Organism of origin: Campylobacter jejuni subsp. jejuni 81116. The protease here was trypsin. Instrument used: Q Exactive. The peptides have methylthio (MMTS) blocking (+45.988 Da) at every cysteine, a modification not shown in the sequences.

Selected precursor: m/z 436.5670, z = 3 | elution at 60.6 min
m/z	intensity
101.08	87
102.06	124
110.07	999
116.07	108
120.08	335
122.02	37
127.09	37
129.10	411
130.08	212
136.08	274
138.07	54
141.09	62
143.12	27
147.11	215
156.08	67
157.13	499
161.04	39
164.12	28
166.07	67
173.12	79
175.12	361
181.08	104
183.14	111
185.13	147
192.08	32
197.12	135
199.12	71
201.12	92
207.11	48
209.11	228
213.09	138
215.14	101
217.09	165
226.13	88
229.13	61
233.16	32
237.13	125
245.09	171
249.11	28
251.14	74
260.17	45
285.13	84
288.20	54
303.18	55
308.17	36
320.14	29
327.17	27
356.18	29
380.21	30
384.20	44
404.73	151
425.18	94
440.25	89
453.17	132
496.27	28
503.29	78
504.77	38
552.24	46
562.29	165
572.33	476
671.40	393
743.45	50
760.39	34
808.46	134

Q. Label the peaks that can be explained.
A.
- 102.06: imm. E
- 110.07: imm. H
- 120.08: imm. F
- 157.13: a2
- 175.12: y1
- 185.13: b2
- 237.13: int. HV
- 285.13: int. HF
- 288.20: y2
- 308.17: int. AHV
- 384.20: int. VHF
- 404.73: y6++
- 440.25: y7++
- 453.17: int. DEAH
- 504.77: y8++
- 562.29: y9++
- 572.33: y4
- 671.40: y5
- 808.46: y6

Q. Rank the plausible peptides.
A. ALDEAHVHFLR 99%

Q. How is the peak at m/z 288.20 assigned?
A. m/z: 288.20 | Ion: y2 | Description: the last 2 residues (LR), charge 1+

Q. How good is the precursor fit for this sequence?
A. From the calculated m/z, 436.5667, an error of +0.7 ppm follows.

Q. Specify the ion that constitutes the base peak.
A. At m/z 110.07: imm. H, corresponding to the immonium ion of histidine.

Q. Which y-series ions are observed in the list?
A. y1, y2, y4, y5, y6, y7, y8 and y9.